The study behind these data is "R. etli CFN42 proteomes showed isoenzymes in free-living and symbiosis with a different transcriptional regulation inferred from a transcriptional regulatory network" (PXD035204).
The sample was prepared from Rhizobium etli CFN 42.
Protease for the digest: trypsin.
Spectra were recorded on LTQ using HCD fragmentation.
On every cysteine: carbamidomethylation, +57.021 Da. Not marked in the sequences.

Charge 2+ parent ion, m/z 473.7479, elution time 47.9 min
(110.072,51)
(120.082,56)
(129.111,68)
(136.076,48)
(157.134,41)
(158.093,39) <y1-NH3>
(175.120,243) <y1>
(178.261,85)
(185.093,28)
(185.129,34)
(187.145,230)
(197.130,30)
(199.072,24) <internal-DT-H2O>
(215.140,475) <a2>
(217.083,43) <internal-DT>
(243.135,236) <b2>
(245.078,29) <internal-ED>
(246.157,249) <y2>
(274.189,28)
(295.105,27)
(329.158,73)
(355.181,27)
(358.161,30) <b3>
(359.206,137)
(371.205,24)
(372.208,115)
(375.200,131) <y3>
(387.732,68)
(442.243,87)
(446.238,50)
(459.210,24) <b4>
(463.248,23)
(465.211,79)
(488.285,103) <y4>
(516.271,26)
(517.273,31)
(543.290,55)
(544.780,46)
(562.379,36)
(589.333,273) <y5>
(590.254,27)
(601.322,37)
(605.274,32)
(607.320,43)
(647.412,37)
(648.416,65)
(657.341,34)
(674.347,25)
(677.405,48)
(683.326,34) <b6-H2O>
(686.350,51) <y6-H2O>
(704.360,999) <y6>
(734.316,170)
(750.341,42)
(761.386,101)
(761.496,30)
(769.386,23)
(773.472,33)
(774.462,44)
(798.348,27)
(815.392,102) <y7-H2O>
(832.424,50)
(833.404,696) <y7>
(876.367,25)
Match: IEDTLEAR 99%
Modified residues: none | Elemental formula: C39H67N11O16 | Monoisotopic mass: 945.4767 Da | Intensity explained: 60% | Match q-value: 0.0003